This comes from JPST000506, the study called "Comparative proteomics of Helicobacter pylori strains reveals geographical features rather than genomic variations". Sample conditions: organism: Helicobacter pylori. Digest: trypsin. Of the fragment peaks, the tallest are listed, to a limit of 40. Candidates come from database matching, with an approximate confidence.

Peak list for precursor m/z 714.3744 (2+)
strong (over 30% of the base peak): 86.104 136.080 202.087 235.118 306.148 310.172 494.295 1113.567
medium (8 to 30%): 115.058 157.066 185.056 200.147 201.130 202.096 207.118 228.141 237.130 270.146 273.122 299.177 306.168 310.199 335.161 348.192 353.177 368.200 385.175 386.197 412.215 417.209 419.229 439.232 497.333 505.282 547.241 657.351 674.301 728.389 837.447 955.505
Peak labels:
185.056,b2-NH3
202.087,b2
310.172,y2
348.192,int. LAY
385.175,b4-NH3
386.197,int. NISA
419.229,int. LAYA
494.295,y4
505.282,y9-NH3 2+
657.351,y5
728.389,y6
955.505,y8
1113.567,y10
Candidate sequences:
1. SNISANLAYALYK 99%
PTMs: none; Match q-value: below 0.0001; Protein match: Flagellum site-determining protein YlxH (ylxH, A0AAE7PMA9); Position in protein: 42-54; Taxon: Helicobacter pylori; Measured neutral mass: 1426.734 Da